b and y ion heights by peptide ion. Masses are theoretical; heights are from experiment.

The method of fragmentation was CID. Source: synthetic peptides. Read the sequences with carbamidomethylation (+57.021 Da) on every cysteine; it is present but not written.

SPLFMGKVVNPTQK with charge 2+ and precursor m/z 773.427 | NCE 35
| 275.171 | 0.045 | y2
| 298.176 | 0.157 | b3
| 376.219 | 0.069 | y3
| 381.204 | 0.024 | b7 2+
| 393.229 | 0.005 | y7 2+
| 445.245 | 0.285 | b4
| 457.277 | 0.023 | y8 2+
| 473.272 | 0.571 | y4
| 480.273 | 0.010 | b9 2+
| 485.788 | 0.057 | y9 2+
| 537.294 | 0.019 | b10 2+
| 551.308 | 0.083 | y10 2+
| 576.285 | 0.267 | b5
| 587.315 | 0.624 | y5
| 624.842 | 0.452 | y11 2+
| 633.307 | 0.099 | b6
| 636.344 | 0.047 | b12 2+
| 681.384 | 0.234 | y12 2+
| 686.383 | 0.518 | y6
| 700.374 | 0.160 | b13 2+
| 729.911 | 0.229 | y13 2+
| 761.401 | 0.249 | b7
| 785.452 | 0.465 | y7
| 860.470 | 0.368 | b8
| 913.547 | 0.223 | y8
| 959.538 | 0.672 | b9
| 970.568 | 1.000 | y9
| 1073.581 | 0.702 | b10
| 1101.609 | 0.707 | y10
| 1170.634 | 0.033 | b11
| 1248.677 | 0.383 | y11
| 1271.682 | 0.194 | b12
| 1361.761 | 0.089 | y12
| 1399.740 | 0.151 | b13
| 1458.814 | 0.004 | y13

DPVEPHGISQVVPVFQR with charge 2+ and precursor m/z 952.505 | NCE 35
| 303.178 | 0.009 | y2
| 312.155 | 0.010 | b3
| 423.211 | 0.012 | b8 2+
| 441.198 | 0.039 | b4
| 450.246 | 0.047 | y3
| 530.301 | 0.001 | y9 2+
| 530.757 | 0.001 | b10 2+
| 538.251 | 0.004 | b5
| 549.314 | 0.009 | y4
| 580.291 | 0.001 | b11 2+
| 615.354 | 0.003 | y11 2+
| 646.367 | 0.632 | y5
| 675.310 | 0.044 | b6
| 678.351 | 0.002 | b13 2+
| 683.883 | 0.082 | y12 2+
| 727.886 | 0.003 | b14 2+
| 732.331 | 0.392 | b7
| 732.410 | 0.392 | y13 2+
| 745.436 | 0.161 | y6
| 796.931 | 0.178 | y14 2+
| 801.420 | 0.007 | b15 2+
| 844.504 | 0.063 | y7
| 845.415 | 0.149 | b8
| 846.465 | 0.143 | y15 2+
| 865.449 | 0.006 | b16 2+
| 894.991 | 1.000 | y16 2+
| 932.447 | 0.015 | b9
| 972.562 | 0.055 | y8
| 1059.595 | 0.312 | y9
| 1060.506 | 0.197 | b10
| 1159.574 | 0.082 | b11
| 1172.679 | 0.067 | y10
| 1229.700 | 0.211 | y11
| 1258.643 | 0.285 | b12
| 1355.695 | 0.003 | b13
| 1366.759 | 0.030 | y12
| 1454.764 | 0.020 | b14
| 1463.812 | 0.207 | y13
| 1592.854 | 0.027 | y14
| 1601.832 | 0.010 | b15
| 1691.923 | 0.002 | y15
| 1729.891 | 0.012 | b16

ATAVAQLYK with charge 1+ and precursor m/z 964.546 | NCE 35
| 310.176 | 0.079 | y2
| 343.198 | 0.165 | b4
| 414.235 | 0.201 | b5
| 423.260 | 0.404 | y3
| 542.293 | 0.384 | b6
| 551.319 | 0.433 | y4
| 622.356 | 1.000 | y5
| 655.377 | 0.969 | b7
| 721.424 | 0.502 | y6
| 792.461 | 0.410 | y7
| 818.441 | 0.611 | b8
| 893.509 | 0.028 | y8

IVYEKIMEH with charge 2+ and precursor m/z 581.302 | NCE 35
| 213.160 | 0.125 | b2
| 265.126 | 0.026 | y4 2+
| 285.119 | 0.047 | y2
| 317.184 | 0.002 | b5 2+
| 329.173 | 0.013 | y5 2+
| 376.223 | 0.046 | b3
| 416.160 | 0.066 | y3
| 439.246 | 0.032 | b7 2+
| 475.226 | 1.000 | y7 2+
| 505.266 | 0.060 | b4
| 524.760 | 0.271 | y8 2+
| 529.244 | 0.161 | y4
| 633.361 | 0.055 | b5
| 657.339 | 0.185 | y5
| 746.445 | 0.086 | b6
| 786.381 | 0.176 | y6
| 877.485 | 0.081 | b7
| 949.445 | 0.579 | y7
| 1006.528 | 0.368 | b8
| 1048.513 | 0.021 | y8

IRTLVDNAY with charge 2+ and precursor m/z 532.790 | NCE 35
| 182.081 | 0.340 | y1
| 253.118 | 0.141 | y2
| 270.192 | 0.066 | b2
| 292.200 | 0.001 | b5 2+
| 367.161 | 0.043 | y3
| 371.240 | 0.016 | b3
| 406.735 | 0.066 | b7 2+
| 442.253 | 0.764 | b8 2+
| 476.248 | 0.001 | y8 2+
| 482.188 | 0.219 | y4
| 484.324 | 0.115 | b4
| 581.257 | 0.054 | y5
| 583.393 | 0.541 | b5
| 694.341 | 0.007 | y6
| 698.420 | 0.137 | b6
| 795.388 | 0.093 | y7
| 812.462 | 0.203 | b7
| 883.500 | 1.000 | b8
| 951.489 | 0.003 | y8

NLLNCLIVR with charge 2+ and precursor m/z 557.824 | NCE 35
| 175.119 | 0.047 | y1
| 228.134 | 0.251 | b2
| 274.187 | 0.281 | y2
| 341.218 | 0.360 | b3
| 387.271 | 0.144 | y3
| 387.718 | 0.144 | y6 2+
| 444.260 | 0.127 | y7 2+
| 455.261 | 0.072 | b4
| 500.355 | 0.165 | y4
| 500.802 | 0.165 | y8 2+
| 615.292 | 0.037 | b5
| 660.386 | 0.221 | y5
| 728.376 | 0.048 | b6
| 774.429 | 0.985 | y6
| 841.460 | 0.126 | b7
| 887.513 | 1.000 | y7
| 940.528 | 0.043 | b8
| 1000.597 | 0.003 | y8

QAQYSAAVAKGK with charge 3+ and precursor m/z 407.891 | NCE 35
| 147.113 | 0.007 | y1
| 166.618 | 0.002 | y3 2+
| 200.103 | 0.068 | b2
| 202.137 | 0.025 | y4 2+
| 204.134 | 0.088 | y2
| 251.671 | 0.200 | y5 2+
| 287.190 | 0.309 | y6 2+
| 322.708 | 0.242 | y7 2+
| 328.162 | 0.006 | b3
| 332.229 | 0.064 | y3
| 366.224 | 0.471 | y8 2+
| 403.266 | 0.022 | y4
| 447.756 | 1.000 | y9 2+
| 491.225 | 0.007 | b4
| 502.335 | 0.447 | y5
| 509.769 | 0.003 | b10 2+
| 511.785 | 0.145 | y10 2+
| 538.280 | 0.090 | b11 2+
| 547.304 | 0.045 | y11 2+
| 573.372 | 0.279 | y6
| 578.257 | 0.005 | b5
| 644.409 | 0.099 | y7
| 649.294 | 0.024 | b6
| 720.331 | 0.024 | b7
| 731.441 | 0.012 | y8
| 819.400 | 0.002 | b8
| 890.437 | 0.002 | b9
| 894.504 | 0.001 | y9

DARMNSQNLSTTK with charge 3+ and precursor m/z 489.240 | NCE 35
| 147.113 | 0.025 | y1
| 172.090 | 0.003 | b3 2+
| 175.108 | 0.004 | y3 2+
| 187.071 | 0.093 | b2
| 237.610 | 0.005 | b4 2+
| 248.160 | 0.035 | y2
| 275.166 | 0.025 | y5 2+
| 294.632 | 0.050 | b5 2+
| 332.187 | 0.097 | y6 2+
| 338.148 | 0.248 | b6 2+
| 343.172 | 0.057 | b3
| 349.208 | 0.098 | y3
| 396.217 | 0.088 | y7 2+
| 436.240 | 0.764 | y4
| 439.733 | 0.159 | y8 2+
| 459.198 | 0.283 | b8 2+
| 474.213 | 0.152 | b4
| 496.754 | 0.027 | y9 2+
| 515.740 | 0.643 | b9 2+
| 549.324 | 0.433 | y5
| 559.256 | 0.144 | b10 2+
| 562.274 | 0.057 | y10 2+
| 588.256 | 0.255 | b5
| 609.780 | 0.077 | b11 2+
| 640.325 | 0.117 | y11 2+
| 660.304 | 0.114 | b12 2+
| 663.367 | 1.000 | y6
| 675.288 | 0.109 | b6
| 791.426 | 0.064 | y7
| 803.346 | 0.071 | b7
| 878.458 | 0.020 | y8
| 917.389 | 0.039 | b8
| 992.501 | 0.001 | y9
| 1030.474 | 0.001 | b9
| 1123.541 | 0.001 | y10
| 1350.679 | 0.001 | y12

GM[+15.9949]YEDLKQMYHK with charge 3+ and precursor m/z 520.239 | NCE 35
| 147.113 | 0.001 | y1
| 205.064 | 0.053 | b2
| 224.121 | 0.001 | y3 2+
| 284.172 | 0.005 | y2
| 289.641 | 0.002 | y4 2+
| 353.671 | 0.009 | y5 2+
| 368.127 | 0.016 | b3
| 417.718 | 0.020 | y6 2+
| 427.192 | 0.006 | b7 2+
| 447.235 | 0.028 | y3
| 474.260 | 0.241 | y7 2+
| 491.221 | 0.010 | b8 2+
| 497.170 | 0.049 | b4
| 531.774 | 0.016 | y8 2+
| 556.741 | 0.005 | b9 2+
| 578.276 | 0.024 | y4
| 596.295 | 0.114 | y9 2+
| 612.197 | 0.040 | b5
| 638.273 | 0.003 | b10 2+
| 677.827 | 1.000 | y10 2+
| 706.334 | 0.045 | y5
| 706.802 | 0.045 | b11 2+
| 725.281 | 0.013 | b6
| 751.344 | 0.005 | y11 2+
| 834.429 | 0.004 | y6
| 853.376 | 0.004 | b7
| 947.513 | 0.003 | y7
| 981.435 | 0.003 | b8
| 1062.540 | 0.002 | y8
| 1112.475 | 0.001 | b9
| 1191.583 | 0.001 | y9
| 1275.538 | 0.001 | b10

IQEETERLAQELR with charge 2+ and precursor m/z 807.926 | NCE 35
| 242.150 | 0.039 | b2
| 288.203 | 0.467 | y2
| 365.216 | 0.008 | y6 2+
| 371.193 | 0.031 | b3
| 417.246 | 0.052 | y3
| 443.267 | 0.150 | y7 2+
| 443.717 | 0.066 | b7 2+
| 500.235 | 0.007 | b4
| 500.259 | 0.007 | b8 2+
| 507.788 | 0.015 | y8 2+
| 535.777 | 0.018 | b9 2+
| 545.304 | 0.095 | y4
| 558.312 | 0.250 | y9 2+
| 599.807 | 0.021 | b10 2+
| 601.283 | 0.018 | b5
| 616.341 | 0.186 | y5
| 622.833 | 0.435 | y10 2+
| 664.328 | 0.020 | b11 2+
| 687.355 | 0.102 | y11 2+
| 729.425 | 0.240 | y6
| 730.325 | 0.092 | b6
| 751.384 | 0.105 | y12 2+
| 885.526 | 0.102 | y7
| 886.427 | 0.141 | b7
| 999.511 | 0.079 | b8
| 1014.569 | 0.012 | y8
| 1070.548 | 0.172 | b9
| 1115.617 | 0.016 | y9
| 1198.606 | 0.134 | b10
| 1244.659 | 0.005 | y10
| 1327.649 | 1.000 | b11
| 1373.702 | 0.008 | y11
| 1440.733 | 0.357 | b12

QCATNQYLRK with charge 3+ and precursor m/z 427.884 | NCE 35
| 147.113 | 0.013 | y1
| 152.111 | 0.006 | y2 2+
| 208.653 | 0.006 | y3 2+
| 289.096 | 0.025 | b2
| 290.184 | 0.036 | y4 2+
| 303.214 | 0.030 | y2
| 354.214 | 0.047 | y5 2+
| 360.134 | 0.006 | b3
| 411.235 | 0.238 | y6 2+
| 416.298 | 1.000 | y3
| 461.181 | 0.010 | b4
| 461.759 | 0.492 | y7 2+
| 497.277 | 0.808 | y8 2+
| 568.269 | 0.035 | b9 2+
| 577.293 | 0.082 | y9 2+
| 579.361 | 0.061 | y4
| 703.283 | 0.006 | b6
| 707.420 | 0.005 | y5
| 821.463 | 0.002 | y6
| 866.346 | 0.003 | b7